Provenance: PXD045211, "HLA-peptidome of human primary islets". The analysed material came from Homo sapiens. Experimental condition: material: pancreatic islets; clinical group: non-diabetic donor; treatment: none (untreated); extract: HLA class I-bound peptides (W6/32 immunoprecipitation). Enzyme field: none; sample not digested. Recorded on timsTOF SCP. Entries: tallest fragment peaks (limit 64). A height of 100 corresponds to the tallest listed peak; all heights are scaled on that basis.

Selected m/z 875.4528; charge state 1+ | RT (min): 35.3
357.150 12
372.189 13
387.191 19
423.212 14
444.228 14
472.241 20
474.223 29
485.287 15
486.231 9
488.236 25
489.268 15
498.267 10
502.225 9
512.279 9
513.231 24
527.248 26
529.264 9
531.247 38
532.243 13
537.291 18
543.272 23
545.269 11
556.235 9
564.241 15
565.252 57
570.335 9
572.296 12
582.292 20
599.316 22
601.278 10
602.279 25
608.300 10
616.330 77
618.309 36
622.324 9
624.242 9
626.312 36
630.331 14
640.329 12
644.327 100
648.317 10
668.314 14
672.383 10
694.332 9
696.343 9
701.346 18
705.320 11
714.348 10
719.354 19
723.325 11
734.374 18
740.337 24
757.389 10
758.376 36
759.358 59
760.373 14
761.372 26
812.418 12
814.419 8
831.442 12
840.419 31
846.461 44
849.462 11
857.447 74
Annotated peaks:
- 489.268: y5+
- 618.309: y6+
- 719.354: y7+
- 387.191: b4+
- 474.223: b5+
- 531.247: b6+
- 644.327: b7+
- 758.376: b8+
- 472.241: y5-NH3+
- 601.278: y6-NH3+
- 701.346: y7-H2O+
- 513.231: b6-H2O+
- 626.312: b7-H2O+
- 616.330: a7+
- 857.447: p-H2O+
- 372.189: int. SGLN
- 532.243: b6+ 13C
Proposed sequence: GVTESGLNV
Probability: 99%
Not ruled out: nothing close
Modified residues: none | Formula: C36H62N10O15 | Theoretical neutral mass: 874.4396 Da | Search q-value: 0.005 | Protein: Poly(rC)-binding protein 1 (PCBP1, Q15365) | Residues whose order the peaks leave open: G1-V2